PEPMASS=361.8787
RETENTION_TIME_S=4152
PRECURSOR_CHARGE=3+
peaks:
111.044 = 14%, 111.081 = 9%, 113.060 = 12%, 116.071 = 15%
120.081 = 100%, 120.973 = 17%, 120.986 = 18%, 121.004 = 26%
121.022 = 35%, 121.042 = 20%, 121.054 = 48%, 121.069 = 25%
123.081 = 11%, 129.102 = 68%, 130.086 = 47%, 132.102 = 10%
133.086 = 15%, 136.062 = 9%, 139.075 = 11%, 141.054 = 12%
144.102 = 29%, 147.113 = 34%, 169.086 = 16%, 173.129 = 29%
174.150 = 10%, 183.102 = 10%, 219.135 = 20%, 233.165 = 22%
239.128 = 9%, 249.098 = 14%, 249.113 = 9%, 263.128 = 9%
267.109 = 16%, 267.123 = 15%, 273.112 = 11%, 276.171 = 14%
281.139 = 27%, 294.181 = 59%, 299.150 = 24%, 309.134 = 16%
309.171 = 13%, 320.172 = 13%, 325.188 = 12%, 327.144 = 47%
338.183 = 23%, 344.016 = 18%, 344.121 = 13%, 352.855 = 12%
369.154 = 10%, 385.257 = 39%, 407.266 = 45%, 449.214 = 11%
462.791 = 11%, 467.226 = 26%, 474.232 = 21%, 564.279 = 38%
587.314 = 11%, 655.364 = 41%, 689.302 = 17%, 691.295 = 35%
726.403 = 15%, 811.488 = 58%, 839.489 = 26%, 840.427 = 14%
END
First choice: SIHEPLLFK, secure
Error: +1.7 ppm
Cleavages seen: 6 of 8
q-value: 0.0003
Taxon: Homo sapiens
Peak labels: 120.08 is imm(F), 129.10 is y1-H2O, 294.18 is y2, 130.09 is y1-NH3, 407.27 is y3, 564.28 is b5, 147.11 is y1, 173.13 is a2, 467.23 is b4, 338.18 is b3, 276.17 is y2-H2O, 320.17 is b3-H2O, 449.21 is b4-H2O

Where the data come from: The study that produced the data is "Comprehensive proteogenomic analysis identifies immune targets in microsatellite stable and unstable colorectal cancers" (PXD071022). This sample is of Homo sapiens origin. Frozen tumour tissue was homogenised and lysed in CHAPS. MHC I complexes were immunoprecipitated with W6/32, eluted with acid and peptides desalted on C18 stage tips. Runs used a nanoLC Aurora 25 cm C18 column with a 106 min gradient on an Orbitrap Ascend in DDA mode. Experimental condition: material: primary tumor tissue (colon); clinical group: gastrointestinal stromal tumor; extract: HLA class I peptides (W6/32 immunoprecipitation). Digestion: none; peptides measured without protease treatment. Instrument used: Orbitrap Ascend.